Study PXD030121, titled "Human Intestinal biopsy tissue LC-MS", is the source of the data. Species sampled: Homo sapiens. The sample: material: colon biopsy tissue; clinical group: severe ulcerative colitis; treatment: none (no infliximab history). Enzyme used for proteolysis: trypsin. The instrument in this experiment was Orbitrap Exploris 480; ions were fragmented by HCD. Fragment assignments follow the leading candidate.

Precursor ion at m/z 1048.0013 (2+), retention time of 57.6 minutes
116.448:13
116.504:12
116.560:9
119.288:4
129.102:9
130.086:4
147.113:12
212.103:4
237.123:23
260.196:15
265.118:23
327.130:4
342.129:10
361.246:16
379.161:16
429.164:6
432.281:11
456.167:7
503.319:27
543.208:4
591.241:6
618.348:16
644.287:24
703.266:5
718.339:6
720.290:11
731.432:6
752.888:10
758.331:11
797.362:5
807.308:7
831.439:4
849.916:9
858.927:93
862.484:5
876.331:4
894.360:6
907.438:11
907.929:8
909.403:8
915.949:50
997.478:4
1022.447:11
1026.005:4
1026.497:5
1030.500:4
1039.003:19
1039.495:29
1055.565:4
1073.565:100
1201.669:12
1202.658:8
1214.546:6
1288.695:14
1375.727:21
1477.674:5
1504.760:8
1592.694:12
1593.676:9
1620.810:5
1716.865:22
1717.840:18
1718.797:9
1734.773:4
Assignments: 147.113 [y1]; 260.196 [y2]; 361.246 [y3]; 432.281 [y4]; 503.319 [y5]; 618.348 [y6]; 731.432 [y7]; 862.484 [y8]; 1073.565 [y10]; 1201.669 [y11]; 1288.695 [y12]; 1375.727 [y13]; 1504.760 [y14]; 752.888 [y14²⁺]; 1716.865 [y16]; 858.927 [y16²⁺]; 915.949 [y17²⁺]; 997.478 [y18²⁺]; 265.118 [b2]; 379.161 [b3]; 591.241 [b5]; 720.290 [b6]; 807.308 [b7]; 894.360 [b8]; 1022.447 [b9]; 1477.674 [b13]; 1592.694 [b14]; 1734.773 [b16]; 129.102 [y1-H2O]; 130.086 [y1-NH3]; 1055.565 [y10-H2O]; 849.916 [y16-H2O²⁺]; 907.438 [y17-NH3²⁺]; 703.266 [b6-NH3]; 876.331 [b8-H2O]; 909.403 [b17-H2O²⁺]; 237.123 [a2]; 1039.003 [prec-H2O²⁺]; 1039.495 [prec-NH3²⁺]; 212.103 [int NP]; 327.130 [int NPD]; 342.129 [int PDE]; 429.164 [int PDES]; 644.287 [int PDESSK]
Call: TYNPDESSKPNMIDAATLK, probability 0.99
Error: -2.8 ppm
Share of listed intensity explained: 83%
Backbone bonds with an ion: 16 of 18
Protein: Fibrinogen gamma chain (FGG, P02679)
Protein positions: 93-111
Species: Homo sapiens
Observed mass: 2093.988 Da
Specificity: one end was not made by the enzyme